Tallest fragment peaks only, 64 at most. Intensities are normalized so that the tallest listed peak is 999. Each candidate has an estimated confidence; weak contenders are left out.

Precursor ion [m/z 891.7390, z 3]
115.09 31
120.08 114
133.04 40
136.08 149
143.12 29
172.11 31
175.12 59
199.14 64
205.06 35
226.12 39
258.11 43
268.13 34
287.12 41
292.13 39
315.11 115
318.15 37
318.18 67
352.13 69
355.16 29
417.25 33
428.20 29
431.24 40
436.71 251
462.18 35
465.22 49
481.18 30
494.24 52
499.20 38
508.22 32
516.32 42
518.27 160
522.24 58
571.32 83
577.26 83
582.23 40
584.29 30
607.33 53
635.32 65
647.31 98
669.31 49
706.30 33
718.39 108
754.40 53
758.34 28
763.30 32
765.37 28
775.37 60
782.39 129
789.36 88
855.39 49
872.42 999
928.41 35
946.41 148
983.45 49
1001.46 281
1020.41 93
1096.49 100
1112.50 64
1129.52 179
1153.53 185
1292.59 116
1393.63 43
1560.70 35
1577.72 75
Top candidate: GIFGM[Oxidation]IFPGC[Carbamidomethyl]PSTYQEPQESQQR
Certainty: 99%
Competing matches: none close
Formula: C116H173N31O38S2; Calculated monoisotopic mass: 2672.1999 Da; Share of listed intensity explained: 85%; Bond coverage: 15 of 22; Neutral mass: 2672.195 Da; Specificity: one end was not made by the enzyme; Order taken from the database: G1-F3, G4-M5, P8-C10, P11-S12
Labelled peaks:
115.09 31 ?
120.08 114 immonium F
133.04 40 immonium C(cam)
136.08 149 immonium Y
143.12 29 a2
172.11 31 ?
175.12 59 y1
199.14 64 ?
205.06 35 int(GM[Oxidation])
226.12 39 int(PQ)
258.11 43 int(QE)
268.13 34 ?
287.12 41 ?
292.13 39 int(YQ)
315.11 115 int(PGC[Carbamidomethyl])
318.15 37 int(GM[Oxidation]I)
318.18 67 b3
352.13 69 int(FGM[Oxidation])
355.16 29 int(QEP)
417.25 33 ?
428.20 29 y7-NH3(2+)
431.24 40 y3
436.71 251 y7(2+)
462.18 35 int(FPGC[Carbamidomethyl])
465.22 49 int(IFGM[Oxidation])
481.18 30 ?
494.24 52 a5
499.20 38 int(PGC[Carbamidomethyl]PS)
508.22 32 ?
516.32 42 ?
518.27 160 y4
522.24 58 b5
571.32 83 b6-CH4SO
577.26 83 int(PSTYQ)
582.23 40 ?
584.29 30 ?
607.33 53 a6
635.32 65 b6
647.31 98 y5
669.31 49 ?
706.30 33 int(PSTYQE)
718.39 108 b7-CH4SO
754.40 53 a7
758.34 28 y6-NH3
763.30 32 ?
765.37 28 ?
775.37 60 y6
782.39 129 b7
789.36 88 y13(2+)
855.39 49 y7-NH3
872.42 999 y7
928.41 35 ?
946.41 148 y16(2+)
983.45 49 y8-H2O
1001.46 281 y8
1020.41 93 ?
1096.49 100 b10
1112.50 64 y9-NH3
1129.52 179 y9
1153.53 185 ?
1292.59 116 y10
1393.63 43 y11
1560.70 35 y13-NH3
1577.72 75 y13

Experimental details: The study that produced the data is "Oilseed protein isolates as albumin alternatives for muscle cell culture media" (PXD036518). The sample: organism: Glycine max; material: soybean protein isolate; extract: alkaline extraction, acid precipitation, soluble at pH 7.2, ultrafiltration 3 kDa. Proteins were digested with trypsin. Acquisition: HCD on Orbitrap Exploris 480.